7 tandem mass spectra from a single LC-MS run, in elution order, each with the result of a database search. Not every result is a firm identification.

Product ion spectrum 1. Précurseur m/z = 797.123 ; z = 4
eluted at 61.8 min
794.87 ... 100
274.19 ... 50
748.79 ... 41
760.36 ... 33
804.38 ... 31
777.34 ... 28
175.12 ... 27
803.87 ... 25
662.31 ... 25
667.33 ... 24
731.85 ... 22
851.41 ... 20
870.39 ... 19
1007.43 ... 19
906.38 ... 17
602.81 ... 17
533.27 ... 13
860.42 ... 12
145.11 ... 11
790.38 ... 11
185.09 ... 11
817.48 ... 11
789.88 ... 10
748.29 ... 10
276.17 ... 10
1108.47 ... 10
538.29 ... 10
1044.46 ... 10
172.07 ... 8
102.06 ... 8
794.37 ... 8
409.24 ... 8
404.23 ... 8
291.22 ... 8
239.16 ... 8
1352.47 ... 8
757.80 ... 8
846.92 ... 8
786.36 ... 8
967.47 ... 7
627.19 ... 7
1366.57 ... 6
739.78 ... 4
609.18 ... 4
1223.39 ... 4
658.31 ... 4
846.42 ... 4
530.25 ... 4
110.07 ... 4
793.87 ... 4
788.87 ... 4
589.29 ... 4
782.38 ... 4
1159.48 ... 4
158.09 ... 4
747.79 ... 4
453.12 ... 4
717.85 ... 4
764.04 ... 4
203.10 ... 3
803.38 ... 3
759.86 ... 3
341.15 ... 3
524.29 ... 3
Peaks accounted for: 175.12 y(1) +R, 276.17 y(2) +T, 404.23 y(3) +Q, 533.27 y(4) +E, 662.31 y(5) +E, 777.34 y(6) +D, 906.38 y(7) +E, 1007.43 y(8) +T, 1108.47 y(9) +T, 1366.57 y(12) +NGS, 817.48 b(4), 409.24 b(4)²⁺, 538.29 b(6)²⁺ +EE, 602.81 b(7)²⁺ +E, 667.33 b(8)²⁺ +E, 731.85 b(9)²⁺ +E, 760.36 b(10)²⁺ +G, 803.87 b(11)²⁺ +S, 860.42 b(12)²⁺ +I, 803.38 b(19)³⁺, 158.09 y(1)-NH3, 794.87 b(11)-H2O²⁺, 851.41 b(12)-H2O²⁺, 172.07 NG internal, 185.09 TT-H2O internal, 203.10 TT internal, 102.06 imm. E, 145.11 whole tag, 804.38 b(11)²⁺ isotope
Suggested sequence: [iTRAQ4plex]-K[iTRAQ4plex]REDEEEEEGSIVNGSTTEDEEQTR via the M+1 peak, 95%
Molecular formula: C121[13C]6H206N36[15N]2O57; Protein match: Nexilin (Nexn, Q7TPW1); Measured neutral mass: 3184.463 Da (M+1 peak); Residues whose order the peaks leave open: K1-D4, N14-S16

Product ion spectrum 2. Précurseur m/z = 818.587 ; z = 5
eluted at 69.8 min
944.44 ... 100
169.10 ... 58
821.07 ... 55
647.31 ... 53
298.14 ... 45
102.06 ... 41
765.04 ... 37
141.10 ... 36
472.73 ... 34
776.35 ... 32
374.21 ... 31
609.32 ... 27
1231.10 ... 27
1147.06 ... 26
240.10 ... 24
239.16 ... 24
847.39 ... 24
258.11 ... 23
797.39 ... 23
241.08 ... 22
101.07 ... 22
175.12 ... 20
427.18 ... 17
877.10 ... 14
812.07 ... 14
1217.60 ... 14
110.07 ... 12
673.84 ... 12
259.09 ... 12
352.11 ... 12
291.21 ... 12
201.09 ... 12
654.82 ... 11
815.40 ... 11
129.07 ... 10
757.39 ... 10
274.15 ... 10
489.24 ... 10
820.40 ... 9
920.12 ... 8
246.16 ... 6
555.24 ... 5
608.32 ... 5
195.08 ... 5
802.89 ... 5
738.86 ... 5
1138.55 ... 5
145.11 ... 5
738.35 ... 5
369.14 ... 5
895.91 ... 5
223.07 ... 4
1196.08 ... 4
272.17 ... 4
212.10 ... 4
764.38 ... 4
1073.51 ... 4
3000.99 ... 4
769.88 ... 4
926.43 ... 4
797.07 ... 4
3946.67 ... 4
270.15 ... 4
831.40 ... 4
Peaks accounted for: 175.12 y(1) +R, 246.16 y(2) +A, 374.21 y(3) +Q, 489.24 y(4) +D, 647.31 y(6) +GT, 776.35 y(7) +E, 847.39 y(8) +A, 944.44 y(9) +P, 472.73 y(9)²⁺, 274.15 b(1) +[iTRAQ4plex]-E, 609.32 b(8)²⁺, 673.84 b(9)²⁺ +E, 738.35 b(10)²⁺ +E, 802.89 b(11)²⁺ +E, 831.40 b(12)²⁺ +G, 895.91 b(13)²⁺ +E, 1147.06 b(16)²⁺ +K[iTRAQ4plex]TE, 765.04 b(16)³⁺, 797.39 b(17)³⁺ +P, 1231.10 b(18)²⁺ +A, 821.07 b(18)³⁺, 877.10 b(20)³⁺ +PA, 920.12 b(21)³⁺ +E, 926.43 y(9)-H2O, 1138.55 b(16)-NH3²⁺, 141.10 PA-CO internal, 169.10 PA internal, 201.09 EA internal, 240.10 QE-H2O internal, 241.08 EE-H2O internal, 258.11 QE internal, 259.09 EE internal, 298.14 EPA internal, 427.18 PAEE internal, 555.24 PAEEQ internal, 101.07 imm. Q, 102.06 imm. E
Suggested sequence: [iTRAQ4plex]-EQEAEK[iTRAQ4plex]VDEEEGEK[iTRAQ4plex]TEPAPAEEQEPAEGTDQAR via the M+1 peak, 95%
Molecular formula: C160[13C]9H267N44[15N]3O70; Protein match: A-kinase anchor protein 12 (Akap12, Q9WTQ5); Measured neutral mass: 4087.899 Da (M+1 peak); Residues whose order the peaks leave open: Q2-D8, K14-E16, P19-A20, E22-E24, G28-T29

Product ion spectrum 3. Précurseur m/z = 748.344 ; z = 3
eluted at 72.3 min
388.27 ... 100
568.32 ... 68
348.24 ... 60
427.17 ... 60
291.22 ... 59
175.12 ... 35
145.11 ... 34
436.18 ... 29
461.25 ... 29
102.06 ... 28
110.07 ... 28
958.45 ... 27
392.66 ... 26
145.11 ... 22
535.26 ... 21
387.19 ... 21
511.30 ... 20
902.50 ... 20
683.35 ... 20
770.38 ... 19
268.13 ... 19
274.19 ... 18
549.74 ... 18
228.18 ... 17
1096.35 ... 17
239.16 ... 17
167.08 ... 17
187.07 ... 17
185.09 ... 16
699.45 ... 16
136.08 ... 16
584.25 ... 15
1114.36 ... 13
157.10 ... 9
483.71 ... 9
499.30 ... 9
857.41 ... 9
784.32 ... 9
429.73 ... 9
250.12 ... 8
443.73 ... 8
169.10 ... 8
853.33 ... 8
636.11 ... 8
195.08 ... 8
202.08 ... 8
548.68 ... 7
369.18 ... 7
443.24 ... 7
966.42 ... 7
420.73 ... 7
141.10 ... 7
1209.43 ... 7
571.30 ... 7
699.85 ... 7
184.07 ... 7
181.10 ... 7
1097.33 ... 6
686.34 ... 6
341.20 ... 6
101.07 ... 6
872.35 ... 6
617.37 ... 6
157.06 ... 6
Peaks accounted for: 291.22 y(1) +K[iTRAQ4plex], 348.24 y(2) +G, 511.30 y(3) +Y, 568.32 y(4) +G, 683.35 y(5) +D, 770.38 y(6) +S, 857.41 y(7) +S, 958.45 y(8) +T, 686.34 y(12)²⁺, 784.32 b(5), 392.66 b(5)²⁺, 436.18 b(6)²⁺ +S, 549.74 b(8)²⁺ +LN, 274.19 y(1)-NH3, 853.33 b(6)-H2O, 387.19 b(6)-H3PO4²⁺, 427.17 b(6)-H2O²⁺, 966.42 b(7)-H2O, 443.73 b(7)-H3PO4²⁺, 483.71 b(7)-H2O²⁺, 584.25 b(9)-H2O²⁺, 184.07 NS-H2O internal, 202.08 NS internal, 136.08 imm. Y, 145.11 whole tag
Suggested sequence: [iTRAQ4plex]-RSS[Phospho]NDSLNSVTSSDGYGK[iTRAQ4plex] via the M+1 peak, 50%; else [iTRAQ4plex]-RS[Phospho]SNDSLNSVTSSDGYGK[iTRAQ4plex] via the M+1 peak, 40%; else [iTRAQ4plex]-RS[Phospho]SNDSLN[Deamidated]SVTSSDGYGK[iTRAQ4plex], 10%
Protein match: Adenomatous polyposis coli protein (Apc, Q61315); Measured neutral mass: 2242.010 Da (M+1 peak)

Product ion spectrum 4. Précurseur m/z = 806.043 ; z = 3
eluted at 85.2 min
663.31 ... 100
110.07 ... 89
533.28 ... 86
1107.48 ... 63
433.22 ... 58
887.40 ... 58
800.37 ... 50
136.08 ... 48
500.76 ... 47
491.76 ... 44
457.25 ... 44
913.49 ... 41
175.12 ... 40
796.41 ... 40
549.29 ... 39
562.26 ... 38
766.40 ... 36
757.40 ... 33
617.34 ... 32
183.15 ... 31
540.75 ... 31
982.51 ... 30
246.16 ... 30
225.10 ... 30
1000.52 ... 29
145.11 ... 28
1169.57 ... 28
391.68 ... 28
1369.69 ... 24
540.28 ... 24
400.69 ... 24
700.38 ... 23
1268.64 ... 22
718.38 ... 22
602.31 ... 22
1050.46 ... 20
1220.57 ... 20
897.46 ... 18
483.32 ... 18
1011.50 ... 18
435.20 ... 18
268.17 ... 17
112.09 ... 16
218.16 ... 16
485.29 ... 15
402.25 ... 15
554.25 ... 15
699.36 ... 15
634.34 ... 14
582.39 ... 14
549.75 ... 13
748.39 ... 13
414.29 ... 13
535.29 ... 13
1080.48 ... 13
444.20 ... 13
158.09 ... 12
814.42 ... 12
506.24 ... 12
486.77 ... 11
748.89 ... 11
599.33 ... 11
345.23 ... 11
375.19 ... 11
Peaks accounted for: 175.12 y(1) +R, 433.22 y(4) +GNS, 562.26 y(5) +E, 663.31 y(6) +T, 800.37 y(7) +H, 400.69 y(7)²⁺, 887.40 y(8) +S, 444.20 y(8)²⁺, 1050.46 y(9) +Y, 1107.48 y(10) +G, 554.25 y(10)²⁺, 1220.57 y(11) +L, 414.29 b(2) +[iTRAQ4plex]-LR, 506.24 b(7)²⁺, 549.75 b(8)²⁺ +S, 158.09 y(1)-NH3, 391.68 y(7)-H2O²⁺, 435.20 y(8)-H2O²⁺, 483.32 b(3)-H3PO4, 582.39 b(4)-H3PO4, 375.19 b(5)-H2O²⁺, 913.49 b(7)-H3PO4, 457.25 b(7)-H3PO4²⁺, 1000.52 b(8)-H3PO4, 1080.48 b(8)-H2O, 500.76 b(8)-H3PO4²⁺, 540.75 b(8)-H2O²⁺, 549.29 b(9)-H3PO4²⁺, 634.34 b(11)-H3PO4²⁺, 225.10 SH internal, 268.17 PLG internal, 110.07 imm. H, 112.09 imm. R-NH3, 136.08 imm. Y, 145.11 whole tag
Suggested sequence: [iTRAQ4plex]-LRS[Phospho]VSEDSPLGYSHTEGNSR via the M+1 peak, 85%; else [iTRAQ4plex]-LRSVS[Phospho]EDSPLGYSHTEGNSR via the M+1 peak, 15%
Positional isomers that this scan does not fully resolve.
Molecular formula: C94[13C]3H156N30[15N]O39P; Protein match: Probable ubiquitin carboxyl-terminal hydrolase MINDY-4 (Mindy4, Q3UQI9); Measured neutral mass: 2415.107 Da (M+1 peak); Residues whose order the peaks leave open: L1-R2, S3-D7, G17-S19

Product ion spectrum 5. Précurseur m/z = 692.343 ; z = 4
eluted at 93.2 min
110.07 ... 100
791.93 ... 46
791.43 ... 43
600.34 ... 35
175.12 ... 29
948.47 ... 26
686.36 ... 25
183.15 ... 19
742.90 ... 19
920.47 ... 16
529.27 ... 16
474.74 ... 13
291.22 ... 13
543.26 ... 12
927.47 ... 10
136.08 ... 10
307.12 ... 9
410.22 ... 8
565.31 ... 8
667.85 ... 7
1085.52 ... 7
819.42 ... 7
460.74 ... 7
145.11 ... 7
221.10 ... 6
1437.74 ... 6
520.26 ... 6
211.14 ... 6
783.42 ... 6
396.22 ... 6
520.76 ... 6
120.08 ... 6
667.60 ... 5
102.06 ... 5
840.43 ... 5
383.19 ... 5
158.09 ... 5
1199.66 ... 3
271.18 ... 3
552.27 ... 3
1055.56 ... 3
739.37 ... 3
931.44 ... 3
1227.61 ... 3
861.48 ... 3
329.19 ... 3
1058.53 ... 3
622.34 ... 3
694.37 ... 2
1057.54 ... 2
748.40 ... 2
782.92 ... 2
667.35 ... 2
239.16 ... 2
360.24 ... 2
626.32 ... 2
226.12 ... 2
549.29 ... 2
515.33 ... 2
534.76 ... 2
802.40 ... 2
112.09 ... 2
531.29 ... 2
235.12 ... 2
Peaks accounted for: 175.12 y(1) +R, 840.43 y(6), 927.47 y(7) +S, 1199.66 y(8) +K[iTRAQ4plex], 600.34 y(8)²⁺, 686.36 y(10)²⁺ +GD, 742.90 y(11)²⁺ +I, 791.43 y(12)²⁺ +P, 622.34 b(4), 158.09 y(1)-NH3, 271.18 y(2)-NH3, 782.92 y(12)-NH3²⁺, 819.42 b(6)-H3PO4, 410.22 b(6)-H3PO4²⁺, 948.47 b(7)-H3PO4, 474.74 b(7)-H3PO4²⁺, 1085.52 b(8)-H3PO4, 543.26 b(8)-H3PO4²⁺, 667.35 parent-H3PO4⁴⁺, 183.15 PI-CO internal, 211.14 PI internal, 235.12 HP internal, 360.24 K[iTRAQ4plex]S internal, 383.19 PIGD internal, 102.06 imm. E, 110.07 imm. H, 112.09 imm. R-NH3, 120.08 imm. F, 136.08 imm. Y, 145.11 whole tag, 667.60 parent-H3PO4⁴⁺ isotope, 667.85 parent-H3PO4⁴⁺ 2nd isotope, 783.42 y(12)-NH3²⁺ isotope, 791.93 y(12)²⁺ isotope
Suggested sequence: [iTRAQ4plex]-TRYGS[Phospho]QEHPIGDK[iTRAQ4plex]SFQNYIR via the M+2 peak, 85%; else [iTRAQ4plex]-T[Phospho]RYGSQEHPIGDK[iTRAQ4plex]SFQNYIR via the M+2 peak, 10%
Positional isomers that this scan does not fully resolve.
Molecular formula: C113[13C]6H183N34[15N]2O38P; Protein match: Ras GTPase-activating protein 3 (Rasa3, Q60790); Measured neutral mass: 2765.343 Da (M+2 peak); Residues whose order the peaks leave open: T1-G4, S5-H8, G11-D12, F15-I19

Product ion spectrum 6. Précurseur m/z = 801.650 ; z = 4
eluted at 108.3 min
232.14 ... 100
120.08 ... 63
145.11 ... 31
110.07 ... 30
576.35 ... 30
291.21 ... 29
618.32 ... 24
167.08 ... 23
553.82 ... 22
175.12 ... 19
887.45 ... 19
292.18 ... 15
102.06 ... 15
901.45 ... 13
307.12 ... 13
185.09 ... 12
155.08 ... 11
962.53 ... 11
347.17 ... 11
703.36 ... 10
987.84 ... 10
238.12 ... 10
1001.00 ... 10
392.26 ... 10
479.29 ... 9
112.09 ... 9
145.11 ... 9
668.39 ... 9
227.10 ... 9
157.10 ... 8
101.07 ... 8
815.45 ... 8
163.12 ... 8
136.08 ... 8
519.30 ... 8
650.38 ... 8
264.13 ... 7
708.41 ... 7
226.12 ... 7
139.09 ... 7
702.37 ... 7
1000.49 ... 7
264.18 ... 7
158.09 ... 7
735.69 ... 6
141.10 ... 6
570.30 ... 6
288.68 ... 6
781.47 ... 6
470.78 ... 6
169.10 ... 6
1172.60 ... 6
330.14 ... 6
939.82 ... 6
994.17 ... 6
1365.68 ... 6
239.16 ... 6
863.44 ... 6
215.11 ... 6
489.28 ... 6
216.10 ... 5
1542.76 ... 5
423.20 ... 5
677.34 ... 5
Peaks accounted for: 175.12 y(1) +R, 232.14 b(1) +[iTRAQ4plex]-S, 1001.00 b(19)²⁺, 158.09 y(1)-NH3, 215.11 y(2)-NH3, 226.12 PAG internal, 102.06 imm. E, 110.07 imm. H, 112.09 imm. R-NH3, 120.08 imm. F, 145.11 whole tag
Suggested sequence: [iTRAQ4plex]-SNSLPHPAGGGK[Biotin]AGGPSASMEPGIPFSIGR, 30%
Measured neutral mass: 3202.571 Da

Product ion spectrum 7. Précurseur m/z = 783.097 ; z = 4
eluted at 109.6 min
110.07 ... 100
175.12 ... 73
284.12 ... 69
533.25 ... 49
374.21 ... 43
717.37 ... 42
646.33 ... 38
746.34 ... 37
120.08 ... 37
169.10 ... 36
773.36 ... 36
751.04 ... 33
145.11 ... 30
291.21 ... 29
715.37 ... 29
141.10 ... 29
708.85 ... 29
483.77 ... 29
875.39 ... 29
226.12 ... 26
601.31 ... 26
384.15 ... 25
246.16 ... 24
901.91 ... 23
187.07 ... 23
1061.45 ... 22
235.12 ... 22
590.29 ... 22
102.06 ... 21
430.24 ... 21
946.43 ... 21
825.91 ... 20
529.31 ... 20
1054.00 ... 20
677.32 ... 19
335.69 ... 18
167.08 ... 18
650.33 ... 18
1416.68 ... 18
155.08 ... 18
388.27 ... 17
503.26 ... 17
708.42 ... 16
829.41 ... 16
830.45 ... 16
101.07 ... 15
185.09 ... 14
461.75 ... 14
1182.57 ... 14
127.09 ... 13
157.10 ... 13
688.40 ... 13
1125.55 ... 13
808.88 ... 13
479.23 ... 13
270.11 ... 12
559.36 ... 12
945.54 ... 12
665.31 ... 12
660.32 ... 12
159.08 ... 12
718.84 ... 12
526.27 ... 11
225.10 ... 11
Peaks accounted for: 175.12 y(1) +R, 246.16 y(2) +A, 374.21 y(4) +GA, 503.26 y(5) +E, 590.29 y(6) +S, 677.32 y(7) +S, 533.25 b(4), 646.33 b(5) +I, 717.37 b(6) +A, 830.45 b(7) +I, 650.33 b(12)²⁺, 773.36 b(14)²⁺ +MD, 808.88 b(15)²⁺ +A, 901.91 b(17)²⁺ +AD, 746.34 y(8)-H3PO4, 875.39 y(9)-H3PO4, 946.43 y(10)-H3PO4, 1061.45 y(11)-H3PO4, 141.10 PA-CO internal, 159.08 SA internal, 169.10 PA internal, 187.07 EG internal, 225.10 HS internal, 284.12 ADP internal, 102.06 imm. E, 110.07 imm. H, 145.11 whole tag
Suggested sequence: [iTRAQ4plex]-MEGAIAISSAHSMDAADPADAES[Phospho]SSEGAAR, 85%; else [iTRAQ4plex]-MEGAIAISSAHSMDAADPADAESS[Phospho]SEGAAR, 5%
Positional isomers that this scan does not fully resolve.
Molecular formula: C119[13C]3H198N36[15N]O53PS2; Protein match: Plasma membrane ascorbate-dependent reductase CYBRD1 (Cybrd1, Q925G2); Measured neutral mass: 3128.359 Da; Residues whose order the peaks leave open: M1-A4, S8-S12, M13-D14, A16-D17, P18-S23, G27-A28

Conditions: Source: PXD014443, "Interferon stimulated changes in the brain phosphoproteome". Derived from Mus musculus. Peptides were generated by digestion with trypsin. Instrument: Q Exactive.